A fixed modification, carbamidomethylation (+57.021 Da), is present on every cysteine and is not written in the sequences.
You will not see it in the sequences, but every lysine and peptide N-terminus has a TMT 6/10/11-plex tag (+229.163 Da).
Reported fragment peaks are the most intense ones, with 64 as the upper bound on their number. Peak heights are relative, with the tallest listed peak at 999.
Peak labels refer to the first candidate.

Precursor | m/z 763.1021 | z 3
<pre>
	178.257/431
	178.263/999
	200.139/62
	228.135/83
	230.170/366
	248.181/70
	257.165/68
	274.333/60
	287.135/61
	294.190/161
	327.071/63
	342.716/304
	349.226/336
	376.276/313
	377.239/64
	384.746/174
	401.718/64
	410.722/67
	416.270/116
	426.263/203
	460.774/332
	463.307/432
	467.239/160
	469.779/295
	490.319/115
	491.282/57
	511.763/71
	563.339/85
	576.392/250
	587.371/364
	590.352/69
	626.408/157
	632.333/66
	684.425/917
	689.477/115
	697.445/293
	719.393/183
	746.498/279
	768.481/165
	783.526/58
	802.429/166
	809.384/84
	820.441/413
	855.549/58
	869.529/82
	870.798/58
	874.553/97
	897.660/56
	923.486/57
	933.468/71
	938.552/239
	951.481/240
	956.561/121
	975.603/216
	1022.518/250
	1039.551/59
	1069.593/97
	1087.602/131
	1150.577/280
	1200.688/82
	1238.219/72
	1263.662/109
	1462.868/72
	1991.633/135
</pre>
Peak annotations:
intact tag 230.170
y3 2+ 294.190
y4 2+ 342.716
y1 376.276
b1 377.239
y2 490.319
b2 491.282
y3 587.371
b3 590.352
y4 684.425
b4 719.393
b5-H2O 802.429
b5 820.441
a6 923.486
b6-H2O 933.468
b6 951.481
b7 1022.518
b8 1150.577
b9 1263.662
Putative peptide: FNVETMAQLLNIPPNK
How sure: 0.99
Modified residues: only the fixed ones; Precursor error: +1.4 ppm; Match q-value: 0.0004; Measured neutral mass: 2286.284 Da; Order not shown by the fragments: L10-I12
Looks chimeric with: SVPLAATSMLITQGLISK [z=3] - b2 416.270, y2 463.307, y3 576.392, b4 626.408, y4 689.477, b5 697.445, y5 746.498, b6 768.481, b7 869.529, y6 874.553, b8 956.561, y7 975.603, b9 1087.602, b10 1200.688

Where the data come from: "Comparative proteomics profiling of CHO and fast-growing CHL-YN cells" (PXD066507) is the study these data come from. The specimen is from Cricetulus griseus. Recorded for this sample: tmt channels: CHO-K1-IgG cells, CHL-YN-IgG cells, lung tissue (triplicates); fraction: 23. Peptides were generated by digestion with trypsin. The mass spectrometer used was Orbitrap Fusion Lumos, with HCD as the fragmentation method.